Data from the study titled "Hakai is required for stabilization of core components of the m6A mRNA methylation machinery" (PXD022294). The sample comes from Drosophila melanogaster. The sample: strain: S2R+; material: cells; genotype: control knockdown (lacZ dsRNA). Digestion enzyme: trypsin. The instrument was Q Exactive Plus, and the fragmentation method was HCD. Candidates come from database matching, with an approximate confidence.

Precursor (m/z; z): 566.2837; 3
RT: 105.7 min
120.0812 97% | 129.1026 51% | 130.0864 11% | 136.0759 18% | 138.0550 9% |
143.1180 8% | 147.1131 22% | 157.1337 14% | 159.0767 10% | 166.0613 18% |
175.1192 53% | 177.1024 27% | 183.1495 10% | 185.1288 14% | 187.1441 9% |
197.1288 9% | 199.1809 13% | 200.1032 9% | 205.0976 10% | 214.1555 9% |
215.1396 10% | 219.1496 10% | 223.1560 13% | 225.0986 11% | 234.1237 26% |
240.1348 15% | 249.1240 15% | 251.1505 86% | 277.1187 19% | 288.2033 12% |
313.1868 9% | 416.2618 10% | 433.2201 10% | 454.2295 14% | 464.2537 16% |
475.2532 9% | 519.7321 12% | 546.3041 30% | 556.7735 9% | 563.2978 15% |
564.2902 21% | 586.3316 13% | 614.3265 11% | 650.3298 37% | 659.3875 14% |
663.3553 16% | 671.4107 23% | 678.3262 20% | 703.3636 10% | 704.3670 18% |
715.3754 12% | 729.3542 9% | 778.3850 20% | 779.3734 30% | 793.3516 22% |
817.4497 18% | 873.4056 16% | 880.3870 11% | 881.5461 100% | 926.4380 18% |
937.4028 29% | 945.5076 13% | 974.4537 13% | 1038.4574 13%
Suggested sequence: KNW[Trp->Kynurenin]ILTGSDDM[Oxidation]QIR
Est. probability: 0.85
Also possible: something unlisted 0.15
PTMs: oxidation to kynurenine on W3 and oxidation on M11; Monoisotopic mass: 1695.8250 Da; Precursor mass error: +2.5 ppm; Matched intensity: 25%; Bonds covered: 11 of 13; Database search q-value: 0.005; Species: Drosophila melanogaster
Peaks accounted for: {"175.12": "y(1)", "288.20": "y(2)", "416.26": "y(3)", "433.22": "b(3)", "519.73": "y(9)^2", "546.30": "b(4)", "563.30": "y(4)", "614.33": "y(5)-CH4SO", "659.39": "b(5)", "678.33": "y(5)", "729.35": "y(6)-CH4SO", "793.35": "y(6)", "817.45": "b(7)", "873.41": "y(8)-CH4SO", "880.39": "y(7)", "937.40": "y(8)", "974.45": "y(9)-CH4SO", "1038.46": "y(9)"}